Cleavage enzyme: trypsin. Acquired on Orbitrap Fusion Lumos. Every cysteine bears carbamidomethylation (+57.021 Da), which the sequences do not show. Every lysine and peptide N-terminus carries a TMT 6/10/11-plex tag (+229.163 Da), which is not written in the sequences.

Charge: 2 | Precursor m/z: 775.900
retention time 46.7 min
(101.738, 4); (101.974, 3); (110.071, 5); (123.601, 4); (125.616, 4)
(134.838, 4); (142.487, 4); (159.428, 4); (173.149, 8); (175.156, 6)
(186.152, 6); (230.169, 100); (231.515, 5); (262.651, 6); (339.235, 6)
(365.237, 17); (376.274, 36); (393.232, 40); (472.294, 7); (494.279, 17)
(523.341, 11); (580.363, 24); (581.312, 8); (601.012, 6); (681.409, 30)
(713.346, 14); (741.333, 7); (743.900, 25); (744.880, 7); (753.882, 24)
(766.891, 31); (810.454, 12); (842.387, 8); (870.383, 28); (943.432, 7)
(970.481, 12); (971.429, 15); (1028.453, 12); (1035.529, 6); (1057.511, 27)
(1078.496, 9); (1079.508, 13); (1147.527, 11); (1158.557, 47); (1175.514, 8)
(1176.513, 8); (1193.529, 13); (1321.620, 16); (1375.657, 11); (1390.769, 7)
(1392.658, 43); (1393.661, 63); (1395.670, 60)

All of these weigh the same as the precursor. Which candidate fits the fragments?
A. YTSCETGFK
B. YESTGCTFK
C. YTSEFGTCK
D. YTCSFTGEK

The peptide is YTSCETGFK (A).

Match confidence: 99%
Interpreted peaks: 230.169 = cleaved tag, 365.237 = a1, 376.274 = y1, 393.232 = b1, 494.279 = b2, 523.341 = y2, 580.363 = y3, 581.312 = b3, 681.409 = y4, 713.346 = a4, 741.333 = b4, 766.891 = parent-H2O^2+, 810.454 = y5, 842.387 = a5, 870.383 = b5, 943.432 = a6, 970.481 = y6, 971.429 = b6, 1028.453 = b7, 1057.511 = y7, 1147.527 = a8, 1158.557 = y8, 1175.514 = b8, 1176.513 = b8 isotope